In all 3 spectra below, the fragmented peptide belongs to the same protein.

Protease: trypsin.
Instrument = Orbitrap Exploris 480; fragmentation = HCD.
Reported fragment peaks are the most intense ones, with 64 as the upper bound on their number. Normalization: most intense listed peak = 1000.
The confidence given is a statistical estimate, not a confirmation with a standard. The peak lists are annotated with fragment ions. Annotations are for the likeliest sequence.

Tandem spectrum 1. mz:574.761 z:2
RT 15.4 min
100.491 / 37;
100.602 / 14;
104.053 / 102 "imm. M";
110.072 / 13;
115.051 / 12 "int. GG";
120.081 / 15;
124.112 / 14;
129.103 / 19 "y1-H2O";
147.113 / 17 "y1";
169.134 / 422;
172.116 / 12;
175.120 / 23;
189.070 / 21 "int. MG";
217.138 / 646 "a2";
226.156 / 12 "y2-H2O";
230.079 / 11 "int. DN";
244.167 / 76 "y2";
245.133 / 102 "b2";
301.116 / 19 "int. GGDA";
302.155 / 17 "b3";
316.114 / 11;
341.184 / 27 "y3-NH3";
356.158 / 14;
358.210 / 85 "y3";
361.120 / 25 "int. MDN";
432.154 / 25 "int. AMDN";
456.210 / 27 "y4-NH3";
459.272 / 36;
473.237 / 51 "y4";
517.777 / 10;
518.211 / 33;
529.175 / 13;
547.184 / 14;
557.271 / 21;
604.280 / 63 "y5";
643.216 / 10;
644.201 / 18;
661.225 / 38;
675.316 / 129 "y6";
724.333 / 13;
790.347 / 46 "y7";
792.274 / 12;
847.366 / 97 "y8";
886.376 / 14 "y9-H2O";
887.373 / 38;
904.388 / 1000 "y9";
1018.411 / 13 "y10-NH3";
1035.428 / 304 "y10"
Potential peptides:
  IMGGDAMDNPK 99%

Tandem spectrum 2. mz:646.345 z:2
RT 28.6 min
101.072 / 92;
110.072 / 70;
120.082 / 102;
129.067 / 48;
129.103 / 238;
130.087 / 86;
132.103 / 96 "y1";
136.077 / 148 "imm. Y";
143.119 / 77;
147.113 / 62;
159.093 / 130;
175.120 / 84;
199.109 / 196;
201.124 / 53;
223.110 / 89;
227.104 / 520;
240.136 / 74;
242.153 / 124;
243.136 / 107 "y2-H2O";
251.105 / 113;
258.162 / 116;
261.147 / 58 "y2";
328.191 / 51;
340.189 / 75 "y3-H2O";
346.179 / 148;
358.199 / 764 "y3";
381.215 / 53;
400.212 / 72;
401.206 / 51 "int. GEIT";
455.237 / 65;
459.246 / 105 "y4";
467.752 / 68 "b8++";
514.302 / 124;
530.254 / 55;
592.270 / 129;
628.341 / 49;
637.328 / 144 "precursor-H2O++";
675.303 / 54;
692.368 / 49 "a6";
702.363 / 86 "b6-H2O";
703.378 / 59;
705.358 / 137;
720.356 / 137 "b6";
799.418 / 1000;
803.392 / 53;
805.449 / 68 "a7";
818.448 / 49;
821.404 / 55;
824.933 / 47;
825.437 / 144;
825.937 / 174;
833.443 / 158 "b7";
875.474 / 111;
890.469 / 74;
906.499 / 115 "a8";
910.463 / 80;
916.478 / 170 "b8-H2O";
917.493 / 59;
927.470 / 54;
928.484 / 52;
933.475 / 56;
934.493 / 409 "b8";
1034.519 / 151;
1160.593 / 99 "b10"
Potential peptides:
  KIYEGEITPEL 99%

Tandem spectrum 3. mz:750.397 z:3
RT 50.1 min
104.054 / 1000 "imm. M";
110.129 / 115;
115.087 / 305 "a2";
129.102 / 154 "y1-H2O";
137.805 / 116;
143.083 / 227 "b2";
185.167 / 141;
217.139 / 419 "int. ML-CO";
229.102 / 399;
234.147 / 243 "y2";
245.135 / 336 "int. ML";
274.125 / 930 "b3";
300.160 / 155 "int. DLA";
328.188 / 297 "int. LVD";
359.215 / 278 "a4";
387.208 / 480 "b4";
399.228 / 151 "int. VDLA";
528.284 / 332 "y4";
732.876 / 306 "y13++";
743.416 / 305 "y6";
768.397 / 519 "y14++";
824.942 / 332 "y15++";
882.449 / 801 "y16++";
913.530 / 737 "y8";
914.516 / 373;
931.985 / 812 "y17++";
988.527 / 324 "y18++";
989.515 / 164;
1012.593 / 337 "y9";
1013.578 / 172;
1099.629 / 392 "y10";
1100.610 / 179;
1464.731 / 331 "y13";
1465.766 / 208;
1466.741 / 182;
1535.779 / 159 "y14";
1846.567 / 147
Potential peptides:
  AAMLVDLASDYSVGLSKFFSK 99%

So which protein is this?
Branched-chain amino acid ABC transporter substrate-binding protein (C3Y92_17500, A0A4P6HNV8, Solidesulfovibrio carbinolicus).

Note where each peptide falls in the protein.
AAMLVDLASDYSVGLSKFFSK (161-181), IMGGDAMDNPK (243-253), KIYEGEITPEL (367-377).

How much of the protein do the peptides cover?
Sequence coverage: 43/377 residues, 11%.